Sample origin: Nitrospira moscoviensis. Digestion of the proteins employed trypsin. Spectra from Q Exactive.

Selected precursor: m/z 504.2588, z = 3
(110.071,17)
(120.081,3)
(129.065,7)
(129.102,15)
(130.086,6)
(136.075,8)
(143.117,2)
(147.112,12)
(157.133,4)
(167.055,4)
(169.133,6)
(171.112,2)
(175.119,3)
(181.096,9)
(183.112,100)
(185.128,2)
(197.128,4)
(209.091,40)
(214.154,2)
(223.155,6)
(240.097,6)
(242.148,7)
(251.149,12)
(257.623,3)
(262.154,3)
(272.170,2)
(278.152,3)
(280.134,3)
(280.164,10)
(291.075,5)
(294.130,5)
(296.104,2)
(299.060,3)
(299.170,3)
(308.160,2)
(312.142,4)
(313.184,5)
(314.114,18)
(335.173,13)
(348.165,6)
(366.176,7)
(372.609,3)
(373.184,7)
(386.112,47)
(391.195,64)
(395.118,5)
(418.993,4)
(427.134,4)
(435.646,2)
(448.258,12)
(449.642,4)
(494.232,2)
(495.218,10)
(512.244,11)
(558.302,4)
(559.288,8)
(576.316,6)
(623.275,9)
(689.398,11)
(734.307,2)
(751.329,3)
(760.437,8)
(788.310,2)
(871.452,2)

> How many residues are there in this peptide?
13 amino acid residues.

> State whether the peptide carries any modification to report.
No reportable modification.

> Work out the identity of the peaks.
[(147.112, "y1+"), (278.152, "y2+"), (335.173, "y3+"), (448.258, "y4+"), (576.316, "y5+"), (689.398, "y6+"), (760.437, "y7+"), (251.149, "b2+"), (366.176, "b3+"), (495.218, "b4+"), (623.275, "b5+"), (312.142, "b5++"), (751.329, "b6+"), (129.102, "y1-H2O+"), (130.086, "y1-NH3+"), (559.288, "y5-NH3+"), (348.165, "b3-H2O+"), (734.307, "b6-NH3+"), (223.155, "a2+"), (299.170, "internal QIG"), (313.184, "internal QAI"), (110.071, "H immonium")]

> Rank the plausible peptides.
HLDEQQAIQIGMK
Estimated confidence: secure

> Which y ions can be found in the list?
y1, y2, y3, y4, y5, y6 and y7.

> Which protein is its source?
Phosphomethylpyrimidine synthase (thiC, A0A0K2G9W3), residues 608 to 620.